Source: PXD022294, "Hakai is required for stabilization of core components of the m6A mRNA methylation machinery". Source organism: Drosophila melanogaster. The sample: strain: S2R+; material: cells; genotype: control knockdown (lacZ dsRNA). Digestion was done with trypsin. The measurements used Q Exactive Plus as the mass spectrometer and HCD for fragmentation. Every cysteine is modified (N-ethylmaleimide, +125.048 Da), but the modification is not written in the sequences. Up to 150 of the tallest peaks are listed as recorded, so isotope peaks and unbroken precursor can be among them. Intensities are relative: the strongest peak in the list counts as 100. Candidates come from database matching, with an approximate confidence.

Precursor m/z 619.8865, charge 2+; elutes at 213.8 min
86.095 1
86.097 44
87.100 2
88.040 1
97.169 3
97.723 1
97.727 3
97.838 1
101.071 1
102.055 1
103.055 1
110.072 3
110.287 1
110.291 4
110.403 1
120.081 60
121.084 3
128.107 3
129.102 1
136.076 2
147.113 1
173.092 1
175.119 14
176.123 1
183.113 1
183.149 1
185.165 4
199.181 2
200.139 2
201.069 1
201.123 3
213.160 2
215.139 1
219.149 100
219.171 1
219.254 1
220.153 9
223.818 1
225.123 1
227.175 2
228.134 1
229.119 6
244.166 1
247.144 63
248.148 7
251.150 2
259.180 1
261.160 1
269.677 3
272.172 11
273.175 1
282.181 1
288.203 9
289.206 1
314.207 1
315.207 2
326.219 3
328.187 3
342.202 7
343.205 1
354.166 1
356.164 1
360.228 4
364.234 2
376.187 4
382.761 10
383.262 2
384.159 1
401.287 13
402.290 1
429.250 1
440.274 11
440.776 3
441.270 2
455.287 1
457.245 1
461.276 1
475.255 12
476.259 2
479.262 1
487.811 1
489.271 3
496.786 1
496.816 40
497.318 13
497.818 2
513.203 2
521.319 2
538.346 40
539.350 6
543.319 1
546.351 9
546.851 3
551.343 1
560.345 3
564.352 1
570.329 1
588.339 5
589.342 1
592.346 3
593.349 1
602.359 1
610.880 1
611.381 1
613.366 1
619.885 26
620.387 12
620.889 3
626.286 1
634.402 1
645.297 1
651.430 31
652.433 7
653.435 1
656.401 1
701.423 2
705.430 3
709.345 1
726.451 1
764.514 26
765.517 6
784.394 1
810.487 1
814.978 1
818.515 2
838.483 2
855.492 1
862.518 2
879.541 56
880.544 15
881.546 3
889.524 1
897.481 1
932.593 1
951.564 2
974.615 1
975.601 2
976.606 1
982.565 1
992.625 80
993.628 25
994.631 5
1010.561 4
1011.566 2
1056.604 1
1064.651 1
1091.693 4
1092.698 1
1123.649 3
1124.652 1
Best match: FVIDLLHLLR
Estimated probability: 99%
Chemical formula: C60H99N15O13
Monoisotopic mass: 1237.7547 Da
Bond coverage: 9 of 9
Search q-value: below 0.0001
Measured neutral mass: 1237.758 Da
Annotated peaks: 86.097 [immonium L/I], 87.100 [immonium L/I iso1], 88.040 [immonium D], 110.072 [immonium H], 120.081 [immonium F], 121.084 [immonium F iso1], 175.119 [y1], 176.123 [y1 iso1], 185.165 [internal VI-CO], 199.181 [internal LL-CO], 201.123 [internal ID-CO], 213.160 [internal VI], 219.149 [a2], 220.153 [a2 iso1], 227.175 [internal LL], 229.119 [internal ID], 247.144 [b2], 248.148 [b2 iso1], 251.150 [internal LH], 288.203 [y2], 289.206 [y2 iso1], 326.219 [y5^2], 328.187 [internal VID], 342.202 [internal IDL], 343.205 [internal IDL iso1], 360.228 [b3], 364.234 [internal LLH], 382.761 [y6^2], 383.262 [y6^2 iso1], 401.287 [y3], 402.290 [y3 iso1], 440.274 [y7^2], 440.776 [y7^2 iso1], 441.270 [internal VIDL], 455.287 [internal IDLL], 457.245 [b4-H2O], 475.255 [b4], 476.259 [b4 iso1], 479.262 [internal DLLH], 487.811 [y8-H2O^2], 496.816 [y8^2], 497.318 [y8^2 iso1], 497.818 [y8^2 iso2], 521.319 [y4-NH3], 538.346 [y4], 539.350 [y4 iso1], 546.351 [y9^2], 546.851 [y9^2 iso1], 560.345 [a5], 570.329 [b5-H2O], 588.339 [b5], 589.342 [b5 iso1], 610.880 [parent-H2O^2], 611.381 [parent-H2O^2 iso1], 619.885 [parent^2], 620.387 [parent^2 iso1], 620.889 [parent^2 iso2], 634.402 [y5-NH3], 651.430 [y5], 652.433 [y5 iso1], 653.435 [y5 iso2], 701.423 [b6], 764.514 [y6], 765.517 [y6 iso1], 810.487 [a7], 838.483 [b7], 862.518 [y7-NH3], 879.541 [y7], 880.544 [y7 iso1], 881.546 [y7 iso2], 951.564 [b8], 974.615 [y8-H2O], 975.601 [y8-NH3], 976.606 [y8-NH3 iso1], 992.625 [y8], 993.628 [y8 iso1], 994.631 [y8 iso2], 1064.651 [b9], 1091.693 [y9], 1092.698 [y9 iso1]